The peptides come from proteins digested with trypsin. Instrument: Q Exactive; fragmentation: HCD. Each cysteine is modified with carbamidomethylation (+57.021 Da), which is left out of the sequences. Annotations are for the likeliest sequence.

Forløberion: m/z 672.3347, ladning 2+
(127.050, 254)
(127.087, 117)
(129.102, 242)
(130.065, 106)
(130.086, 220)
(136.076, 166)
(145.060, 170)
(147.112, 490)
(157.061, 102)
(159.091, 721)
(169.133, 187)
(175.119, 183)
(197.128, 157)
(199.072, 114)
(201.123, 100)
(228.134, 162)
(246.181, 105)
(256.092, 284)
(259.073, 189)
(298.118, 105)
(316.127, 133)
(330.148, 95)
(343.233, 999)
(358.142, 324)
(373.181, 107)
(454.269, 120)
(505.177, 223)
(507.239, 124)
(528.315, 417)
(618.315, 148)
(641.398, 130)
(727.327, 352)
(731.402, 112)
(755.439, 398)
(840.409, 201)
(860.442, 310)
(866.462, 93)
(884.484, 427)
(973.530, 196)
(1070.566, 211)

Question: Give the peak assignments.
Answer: 147.112 -> y1, 246.181 -> y2, 343.233 -> y3, 528.315 -> y5, 641.398 -> y6, 755.439 -> y7, 884.484 -> y8, 1070.566 -> y9, 145.060 -> b2, 129.102 -> y1-H2O, 130.086 -> y1-NH3, 454.269 -> y4-NH3, 866.462 -> y8-H2O, 127.050 -> b2-H2O, 256.092 -> b3-H2O, 169.133 -> internal PV-CO, 197.128 -> internal PV, 228.134 -> internal NL, 298.118 -> internal EW-H2O, 316.127 -> internal EW, 159.091 -> imm(W)

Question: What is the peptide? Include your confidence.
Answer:
1. GSEWENLGQPVK (99%)

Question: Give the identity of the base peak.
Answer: The peak at m/z 343.233 comes from y3, that is, the last 3 residues (PVK), charge 1+.

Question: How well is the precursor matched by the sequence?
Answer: The m/z calculates to 672.3331, so the error is +2.3 ppm.

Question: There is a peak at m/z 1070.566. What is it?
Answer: mz=1070.566; ion=y9; description=the last 9 residues (WENLGQPVK), charge 1+